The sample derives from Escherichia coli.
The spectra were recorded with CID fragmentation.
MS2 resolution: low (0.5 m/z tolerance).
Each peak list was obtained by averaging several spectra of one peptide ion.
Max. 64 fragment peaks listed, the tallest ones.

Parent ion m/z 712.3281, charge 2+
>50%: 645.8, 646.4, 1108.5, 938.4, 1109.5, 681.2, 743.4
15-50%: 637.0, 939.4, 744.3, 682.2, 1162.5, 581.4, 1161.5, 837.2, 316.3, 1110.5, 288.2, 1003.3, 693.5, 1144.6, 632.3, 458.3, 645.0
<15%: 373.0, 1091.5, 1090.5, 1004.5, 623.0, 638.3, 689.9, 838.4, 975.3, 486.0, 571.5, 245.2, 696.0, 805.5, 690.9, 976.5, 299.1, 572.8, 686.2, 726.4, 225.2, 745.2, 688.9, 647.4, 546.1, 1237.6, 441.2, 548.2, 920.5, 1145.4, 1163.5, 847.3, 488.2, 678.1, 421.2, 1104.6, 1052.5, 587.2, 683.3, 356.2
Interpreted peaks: 288.2 a2, 373.0 b3, 421.2 y4, 458.3 a4, 486.0 b4, 581.4 b10^2, 587.2 b5, 645.8 b11^2, 681.2 y6, 682.2 y6 isotope, 726.4 b6-17, 743.4 b6, 744.3 b6 isotope, 837.2 y7, 920.5 y8-18, 938.4 y8, 939.4 y8 isotope, 1003.3 b8, 1090.5 b9, 1091.5 y10-17, 1108.5 y10, 1109.5 y10 isotope, 1144.6 b10-17, 1145.4 b10-17 isotope, 1161.5 b10, 1237.6 y11
Sequences that fit:
- WEGITRPYSAED | firm
Formula: C63H90N16O22 | Taxon: Escherichia coli